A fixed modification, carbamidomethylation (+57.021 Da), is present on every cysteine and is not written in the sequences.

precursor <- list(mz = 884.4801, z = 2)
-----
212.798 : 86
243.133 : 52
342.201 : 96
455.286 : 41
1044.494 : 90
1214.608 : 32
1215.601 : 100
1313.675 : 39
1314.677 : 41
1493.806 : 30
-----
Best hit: ELVIVGIPGDREVDEK (prob. 90%)
Molecular formula: C77H130N20O27; Intensity explained: 65%; Bonds covered: 5 of 15; Stretches of unproven order: E1-L2, G6-I7, P8-K16
What each peak is: 1044.494 y9, 1214.608 y11, 1313.675 y12, 243.133 b2, 342.201 b3, 455.286 b4, 1314.677 y12 isotope

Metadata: Derived from Microbacterium sp. The peptides come from proteins digested with trypsin. Acquired on Q Exactive HF.